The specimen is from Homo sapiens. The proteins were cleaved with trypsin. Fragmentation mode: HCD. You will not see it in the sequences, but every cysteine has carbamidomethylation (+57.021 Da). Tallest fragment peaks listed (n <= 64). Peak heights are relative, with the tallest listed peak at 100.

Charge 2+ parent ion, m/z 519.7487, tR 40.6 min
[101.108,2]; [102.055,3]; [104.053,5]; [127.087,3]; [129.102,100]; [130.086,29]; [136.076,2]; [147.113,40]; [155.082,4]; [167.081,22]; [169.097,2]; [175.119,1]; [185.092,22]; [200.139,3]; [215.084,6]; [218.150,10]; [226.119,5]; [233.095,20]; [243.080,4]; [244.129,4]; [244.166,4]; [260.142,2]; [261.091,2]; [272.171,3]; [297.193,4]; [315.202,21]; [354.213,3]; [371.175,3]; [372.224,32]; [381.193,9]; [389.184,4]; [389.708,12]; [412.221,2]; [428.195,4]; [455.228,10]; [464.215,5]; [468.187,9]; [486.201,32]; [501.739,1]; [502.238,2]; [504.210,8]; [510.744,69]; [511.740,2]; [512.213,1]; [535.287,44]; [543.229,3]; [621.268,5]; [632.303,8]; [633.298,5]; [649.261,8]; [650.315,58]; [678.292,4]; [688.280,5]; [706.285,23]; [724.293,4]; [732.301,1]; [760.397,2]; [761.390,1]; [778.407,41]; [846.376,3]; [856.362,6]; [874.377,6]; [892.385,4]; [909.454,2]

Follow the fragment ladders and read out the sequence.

The uncharged mass of the precursor at m/z 519.7487 (2+) is 1037.483 Da.

Series: y; read from: C-terminus; start: water plus a proton (19.018):
y1 147.113: +128.095 = K
y2 218.150: +71.037 = A
y3 315.202: +97.052 = P
y4 372.224: +57.022 = G
y5 535.287: +163.063 = Y
y6 650.315: +115.028 = D
y7 778.407: +128.092 = K
y8 909.454: +131.047 = M
From the last y ion up to MH+: 129.04 = E

For the b series, read from the N-terminus and start from a proton (1.007):
b2 261.091: +260.084 = possibly E + M (order not shown)
b3 389.184: +128.093 = K
b4 504.210: +115.026 = D
b6 724.293: +220.083 = possibly G + Y (order not shown)
b8 892.385: +168.092 = possibly A + P (order not shown)
Remaining mass between the last b ion and MH+ - H2O: 128.09 = K

The peptide comes out as EMKDYGPAK, calculated mass 1037.485 Da.

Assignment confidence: 0.99
Annotation:
129.102	y1-H2O+
510.744	precursor-H2O++
650.315	y6+
535.287	y5+
778.407	y7+
147.113	y1+
372.224	y4+
486.201	b4-H2O+
130.086	y1-NH3+
706.285	b6-H2O+
315.202	y3+
233.095	a2+
389.708	y7++
455.228	y8++
218.150	y2+
381.193	y7-NH3++
504.210	b4+
632.303	y6-H2O+
649.261	b5-H2O+
874.377	b8-H2O+
464.215	int(KDYG)
226.119	int(GPA)
104.053	M immonium
892.385	b8+
389.184	b3+
724.293	b6+
297.193	y3-H2O+
243.080	b2-H2O+
155.082	int(GP)
244.129	int(KD)
371.175	b3-H2O+
354.213	y4-H2O+
102.055	a1+
200.139	y2-H2O+
127.087	int(GP-CO)
101.108	K immonium
136.076	Y immonium
760.397	y7-H2O+
169.097	int(PA)
909.454	y8+
260.142	int(MK)
261.091	b2+